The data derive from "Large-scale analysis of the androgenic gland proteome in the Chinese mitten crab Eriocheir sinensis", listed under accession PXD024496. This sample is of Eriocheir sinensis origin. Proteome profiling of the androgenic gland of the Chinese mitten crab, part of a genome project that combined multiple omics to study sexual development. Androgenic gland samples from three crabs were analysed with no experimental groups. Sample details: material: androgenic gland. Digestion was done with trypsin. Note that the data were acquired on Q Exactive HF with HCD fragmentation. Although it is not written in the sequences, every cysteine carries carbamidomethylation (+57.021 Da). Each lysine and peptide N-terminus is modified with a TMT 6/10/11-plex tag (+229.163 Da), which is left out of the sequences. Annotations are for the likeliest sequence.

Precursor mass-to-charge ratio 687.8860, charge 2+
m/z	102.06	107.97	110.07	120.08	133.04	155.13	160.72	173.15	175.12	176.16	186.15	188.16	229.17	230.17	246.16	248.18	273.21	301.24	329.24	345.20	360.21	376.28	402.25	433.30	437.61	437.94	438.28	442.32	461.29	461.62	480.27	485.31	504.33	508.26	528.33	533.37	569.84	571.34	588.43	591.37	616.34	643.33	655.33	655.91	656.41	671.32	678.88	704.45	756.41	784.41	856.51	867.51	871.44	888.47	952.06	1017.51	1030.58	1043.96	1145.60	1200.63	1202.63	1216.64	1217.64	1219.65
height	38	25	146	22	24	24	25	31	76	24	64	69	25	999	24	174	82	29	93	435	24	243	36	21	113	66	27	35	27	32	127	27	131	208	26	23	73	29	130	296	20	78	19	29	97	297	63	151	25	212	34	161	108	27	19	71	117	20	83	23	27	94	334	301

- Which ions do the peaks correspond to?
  {"376.28": "y(1)+ +K", "504.33": "y(2)+ +Q", "591.37": "y(3)+ +S", "704.45": "y(4)+ +L", "867.51": "y(5)+ +Y", "1030.58": "y(6)+ +Y", "345.20": "b(1)+ +D", "508.26": "b(2)+ +Y", "671.32": "b(3)+ +Y", "784.41": "b(4)+ +L", "871.44": "b(5)+ +S", "480.27": "a(2)+", "643.33": "a(3)+", "756.41": "a(4)+", "678.88": "parent-H2O++", "230.17": "whole tag"}

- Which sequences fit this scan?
  DYYLSQK
Probability correct: 0.99
Runners-up: -

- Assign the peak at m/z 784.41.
  The peak at m/z 784.41 is the ion b(4)+, which here means the first 4 residues (DYYL), charge 1+.

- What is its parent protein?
  Heat shock protein 83 (HSP90, A0AAF0YZZ3), residues 671 to 677.